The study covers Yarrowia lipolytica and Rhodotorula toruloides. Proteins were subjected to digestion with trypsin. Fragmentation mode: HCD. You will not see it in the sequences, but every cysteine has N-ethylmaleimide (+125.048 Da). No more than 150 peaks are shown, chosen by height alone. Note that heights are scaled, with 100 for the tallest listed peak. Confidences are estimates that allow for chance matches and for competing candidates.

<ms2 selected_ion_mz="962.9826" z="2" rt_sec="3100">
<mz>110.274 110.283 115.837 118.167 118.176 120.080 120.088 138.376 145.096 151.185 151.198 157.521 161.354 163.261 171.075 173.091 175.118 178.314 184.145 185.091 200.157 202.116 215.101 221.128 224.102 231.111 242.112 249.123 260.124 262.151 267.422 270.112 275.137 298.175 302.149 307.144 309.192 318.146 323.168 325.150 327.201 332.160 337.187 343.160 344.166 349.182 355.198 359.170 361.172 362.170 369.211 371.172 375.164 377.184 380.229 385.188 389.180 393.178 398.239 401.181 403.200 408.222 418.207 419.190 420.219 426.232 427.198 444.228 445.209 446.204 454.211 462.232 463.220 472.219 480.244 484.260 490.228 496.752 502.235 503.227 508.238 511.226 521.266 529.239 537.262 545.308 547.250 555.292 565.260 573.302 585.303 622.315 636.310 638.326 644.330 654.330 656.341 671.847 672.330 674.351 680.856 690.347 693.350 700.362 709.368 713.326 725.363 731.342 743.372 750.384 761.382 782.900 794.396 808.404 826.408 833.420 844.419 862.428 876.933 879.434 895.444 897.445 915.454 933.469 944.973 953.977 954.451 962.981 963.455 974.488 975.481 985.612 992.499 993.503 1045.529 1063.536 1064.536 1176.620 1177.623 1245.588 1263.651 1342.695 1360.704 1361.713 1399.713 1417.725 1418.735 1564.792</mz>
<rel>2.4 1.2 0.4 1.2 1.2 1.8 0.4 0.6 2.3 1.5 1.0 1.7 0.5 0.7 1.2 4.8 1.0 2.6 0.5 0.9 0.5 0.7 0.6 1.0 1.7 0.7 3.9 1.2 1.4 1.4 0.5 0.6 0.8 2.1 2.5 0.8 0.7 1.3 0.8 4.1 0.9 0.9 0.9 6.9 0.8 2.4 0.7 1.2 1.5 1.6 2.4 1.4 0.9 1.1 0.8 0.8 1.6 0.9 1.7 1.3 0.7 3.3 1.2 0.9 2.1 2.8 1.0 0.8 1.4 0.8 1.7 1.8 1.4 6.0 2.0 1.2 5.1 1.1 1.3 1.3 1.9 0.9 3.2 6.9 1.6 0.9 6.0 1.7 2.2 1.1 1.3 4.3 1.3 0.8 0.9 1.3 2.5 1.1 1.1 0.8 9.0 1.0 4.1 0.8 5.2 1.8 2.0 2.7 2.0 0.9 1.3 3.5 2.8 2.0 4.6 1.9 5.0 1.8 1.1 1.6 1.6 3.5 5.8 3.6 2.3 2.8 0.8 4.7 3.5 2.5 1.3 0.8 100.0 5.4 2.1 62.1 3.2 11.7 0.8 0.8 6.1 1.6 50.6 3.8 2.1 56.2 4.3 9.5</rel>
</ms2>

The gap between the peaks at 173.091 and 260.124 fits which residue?
The separation is 87.033, consistent with serine (S) at residue mass 87.032.

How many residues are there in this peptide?
Length: 20 residues.

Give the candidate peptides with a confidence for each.
TASTFGPSLAPTTATTASSR
Match confidence: confident

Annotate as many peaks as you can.
992.499: y10; 1063.536: y11; 1417.725: y15; 1360.704: y14; 1176.620: y12; 1564.792: y16; 680.856: y14++; 343.160: b4-H2O; 1263.651: y13; 547.250: b6-H2O; 915.454: b10-H2O; 993.503: y10 M+1; 709.368: y15++; 490.228: b5-H2O; 844.419: b9-H2O; 173.091: b2; 962.981: precursor++; 622.315: y6; 1418.735: y15 M+1; 693.350: y7; 242.112: b3-H2O; 1361.713: y14 M+1; 933.469: b10; 782.900: y16++; 521.266: y5; 1064.536: y11 M+1; 794.396: y8; 953.977: precursor-H2O++; 974.488: y10-H2O; 302.149: int FGP; 369.211: int PSLA; 349.182: y3; 145.096: a2; 565.260: b6; 420.219: y4; 298.175: int PSL; 1045.529: y11-H2O; 1399.713: y15-H2O; 480.244: a5; 833.420: y17++; 508.238: b5; 120.080: immonium F; 862.428: b9; 895.444: y9; 537.262: a6; 1342.695: y14-H2O; 389.180: int FGPS; 361.172: b4; 262.151: y2; 260.124: b3; 249.123: int TF; 876.933: y18++; 496.752: y10++; 671.847: y14-H2O++; 175.118: y1; 221.128: int TF-CO; 393.178: int STFG; 332.160: y3-NH3; 185.091: int PS; 344.166: b4-H2O M+1; 700.362: y15-H2O++; 1177.623: y12 M+1; 355.198: int GPSL; 403.200: int TFGP; 231.111: int TF-H2O

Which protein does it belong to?
BY PROTMAP: gi|472585776|gb|EMS23327.1| Adipose-regulatory protein, Seipin family protein [Rhodosporidium toruloides NP11] gi|647400536|emb|CDR46095.1| RHTO0S12e00298g1_1 [Rhodosporidium toruloides] (FGENESH: predicted gene_14.260, A0A0K3CMH2, Rhodotorula toruloides), residues 467 to 486.